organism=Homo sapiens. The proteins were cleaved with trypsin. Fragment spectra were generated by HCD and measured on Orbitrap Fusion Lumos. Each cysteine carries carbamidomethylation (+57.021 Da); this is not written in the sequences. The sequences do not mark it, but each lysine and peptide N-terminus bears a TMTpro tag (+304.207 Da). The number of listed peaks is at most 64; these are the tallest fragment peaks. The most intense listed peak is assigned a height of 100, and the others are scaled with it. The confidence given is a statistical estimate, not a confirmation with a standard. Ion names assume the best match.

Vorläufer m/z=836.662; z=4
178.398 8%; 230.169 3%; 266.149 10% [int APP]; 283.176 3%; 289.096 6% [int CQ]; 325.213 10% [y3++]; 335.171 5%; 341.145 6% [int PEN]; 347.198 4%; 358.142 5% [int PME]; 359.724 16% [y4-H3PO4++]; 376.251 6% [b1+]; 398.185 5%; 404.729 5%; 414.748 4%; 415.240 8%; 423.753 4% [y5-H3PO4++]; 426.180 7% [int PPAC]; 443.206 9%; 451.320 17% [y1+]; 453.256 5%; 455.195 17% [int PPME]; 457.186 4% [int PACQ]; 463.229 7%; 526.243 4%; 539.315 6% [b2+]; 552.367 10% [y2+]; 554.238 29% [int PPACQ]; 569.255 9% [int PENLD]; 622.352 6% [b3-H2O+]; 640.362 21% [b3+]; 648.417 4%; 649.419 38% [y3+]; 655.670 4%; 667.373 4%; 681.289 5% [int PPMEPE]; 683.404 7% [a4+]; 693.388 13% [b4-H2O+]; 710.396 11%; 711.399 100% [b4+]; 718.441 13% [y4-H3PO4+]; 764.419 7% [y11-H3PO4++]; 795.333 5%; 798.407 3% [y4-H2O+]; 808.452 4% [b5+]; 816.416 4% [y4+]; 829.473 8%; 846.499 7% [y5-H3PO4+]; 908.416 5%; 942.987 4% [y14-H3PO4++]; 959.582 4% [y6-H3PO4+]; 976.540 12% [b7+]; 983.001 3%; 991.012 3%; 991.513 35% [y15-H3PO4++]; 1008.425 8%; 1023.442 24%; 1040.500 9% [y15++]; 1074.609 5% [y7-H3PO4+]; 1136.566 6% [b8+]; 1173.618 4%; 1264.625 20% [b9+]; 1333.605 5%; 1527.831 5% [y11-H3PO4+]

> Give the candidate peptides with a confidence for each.
AYTAPPACQPPMEPENLDLQS(ph)PTK
Confidence in the match: near certain

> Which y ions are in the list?
y1, y2, y3, y4 and y15.